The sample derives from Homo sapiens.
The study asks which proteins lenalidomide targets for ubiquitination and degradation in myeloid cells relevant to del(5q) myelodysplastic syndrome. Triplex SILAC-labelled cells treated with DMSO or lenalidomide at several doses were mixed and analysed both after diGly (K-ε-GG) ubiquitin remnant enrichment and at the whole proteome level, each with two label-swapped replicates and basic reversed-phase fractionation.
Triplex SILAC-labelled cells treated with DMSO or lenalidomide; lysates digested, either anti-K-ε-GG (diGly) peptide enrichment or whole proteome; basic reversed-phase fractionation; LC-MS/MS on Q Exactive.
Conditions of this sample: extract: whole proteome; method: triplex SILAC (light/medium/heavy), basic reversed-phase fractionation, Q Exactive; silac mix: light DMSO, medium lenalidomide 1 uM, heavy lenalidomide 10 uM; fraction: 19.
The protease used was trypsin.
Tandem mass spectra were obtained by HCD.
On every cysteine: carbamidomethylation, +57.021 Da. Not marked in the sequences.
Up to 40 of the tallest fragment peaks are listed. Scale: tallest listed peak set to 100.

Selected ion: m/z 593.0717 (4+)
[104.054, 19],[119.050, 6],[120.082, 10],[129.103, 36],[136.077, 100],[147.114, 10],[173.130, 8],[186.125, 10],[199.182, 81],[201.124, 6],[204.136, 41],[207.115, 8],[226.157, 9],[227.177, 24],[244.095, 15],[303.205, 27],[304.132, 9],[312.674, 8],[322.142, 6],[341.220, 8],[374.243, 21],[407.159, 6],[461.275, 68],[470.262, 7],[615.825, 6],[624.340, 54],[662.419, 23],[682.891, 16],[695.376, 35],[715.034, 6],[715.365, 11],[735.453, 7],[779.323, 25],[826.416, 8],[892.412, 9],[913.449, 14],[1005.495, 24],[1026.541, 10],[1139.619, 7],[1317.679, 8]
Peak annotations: y1+ +K at 147.114, y2+ +G at 204.136, y3+ +V at 303.205, y4+ +A at 374.243, y5+ +S at 461.275, y6+ +Y at 624.340, y6++ at 312.674, y7+ +A at 695.376, y8+ +M at 826.416, y9+ +S at 913.449, y10+ +L at 1026.541, y11+ +L at 1139.619, y13++ +PK at 682.891, y19+++ at 715.034, b2+ +LI at 227.177, b3+ +N at 341.220, b4+ +E at 470.262, b8+ at 1005.495, b10++ +PK at 615.825, y1-H2O+ at 129.103, y2-H2O+ at 186.125, a2+ at 199.182, internal-LS-CO at 173.130, internal-LS at 201.124, internal-PK at 226.157, internal-NE at 244.095, internal-AYS-H2O at 304.132, internal-AYS at 322.142, internal-NEY at 407.159, imm. M at 104.054, imm. Y at 136.077, y19+++ 13C at 715.365
Top candidate: LINEYKEDPKLLSMAYSAVGK
Chance of being right: 99%
Mods: none; Chemical formula: C107H173N25O33S; Precursor error: +9.6 ppm; Protein: Proteasome adapter and scaffold protein ECM29 (ECPAS, Q5VYK3); Location: 405-425; Protein's organism: Homo sapiens; Residues whose order the peaks leave open: Y5-D8, P9-K10